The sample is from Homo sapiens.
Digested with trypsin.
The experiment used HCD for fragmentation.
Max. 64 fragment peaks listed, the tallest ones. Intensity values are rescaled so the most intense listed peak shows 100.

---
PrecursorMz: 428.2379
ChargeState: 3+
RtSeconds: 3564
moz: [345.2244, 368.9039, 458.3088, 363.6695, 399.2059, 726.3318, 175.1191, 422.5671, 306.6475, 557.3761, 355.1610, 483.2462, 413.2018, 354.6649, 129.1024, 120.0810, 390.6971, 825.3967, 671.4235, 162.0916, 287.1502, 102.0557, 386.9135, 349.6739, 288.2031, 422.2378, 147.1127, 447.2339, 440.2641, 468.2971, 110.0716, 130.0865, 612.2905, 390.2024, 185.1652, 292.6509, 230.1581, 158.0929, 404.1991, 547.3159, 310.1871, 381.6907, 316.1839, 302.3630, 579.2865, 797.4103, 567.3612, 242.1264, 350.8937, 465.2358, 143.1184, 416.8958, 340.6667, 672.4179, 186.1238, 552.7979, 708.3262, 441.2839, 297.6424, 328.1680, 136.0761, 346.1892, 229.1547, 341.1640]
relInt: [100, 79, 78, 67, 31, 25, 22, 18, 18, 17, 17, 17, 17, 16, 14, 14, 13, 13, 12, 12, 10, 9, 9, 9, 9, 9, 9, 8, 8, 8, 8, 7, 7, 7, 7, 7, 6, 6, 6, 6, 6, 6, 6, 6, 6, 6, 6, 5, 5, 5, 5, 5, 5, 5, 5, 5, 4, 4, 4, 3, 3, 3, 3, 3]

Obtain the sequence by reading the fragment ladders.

Precursor neutral mass is 1281.692 Da (m/z 428.2379, charge state 3+).

y ions: C-terminus first, starting mass water plus a proton (19.018):
y1 175.1191: +156.1013 = R
y2 288.2031: +113.0840 = L/I
y3 345.2244: +57.0213 = G
y4 458.3088: +113.0844 = L/I
y5 557.3761: +99.0673 = V
y6 671.4235: +114.0474 = N
Delta mass, final y ion to intact peptide (MH+): 611.28 = an unassigned stretch

b-ion series, N-terminus onward, starting at 1.007 (a proton):
b? 346.1892: +345.1819 = an unassigned stretch
b? 483.2462: +137.0570 = H
b? 612.2905: +129.0443 = E
b? 726.3318: +114.0413 = N
b? 825.3967: +99.0649 = V

Partial sequence: [345.1819 Da]HENVLGLR. Leu and Ile weigh the same, so both are written L.

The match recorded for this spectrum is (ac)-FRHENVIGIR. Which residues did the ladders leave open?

345.1819: (ac)-FR, 345.180 by calculation
Whole peptide: calculated 1281.694 Da, measured 1281.692.

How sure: 0.99
Matched peaks: 175.1191 -> y1+ | 288.2031 -> y2+ | 345.2244 -> y3+ | 458.3088 -> y4+ | 557.3761 -> y5+ | 671.4235 -> y6+ | 547.3159 -> y9++ | 346.1892 -> b2+ | 483.2462 -> b3+ | 242.1264 -> b3++ | 612.2905 -> b4+ | 306.6475 -> b4++ | 726.3318 -> b5+ | 363.6695 -> b5++ | 825.3967 -> b6+ | 413.2018 -> b6++ | 158.0929 -> y1-NH3+ | 441.2839 -> y4-NH3+ | 465.2358 -> b3-H2O+ | 297.6424 -> b4-H2O++ | 708.3262 -> b5-H2O+ | 354.6649 -> b5-H2O++ | 355.1610 -> b5-NH3++ | 404.1991 -> b6-H2O++ | 162.0916 -> a1+ | 797.4103 -> a6+ | 422.2378 -> precursor-H2O+++ | 422.5671 -> precursor-NH3+++ | 102.0557 -> Imm-E | 110.0716 -> Imm-H | 120.0810 -> Imm-F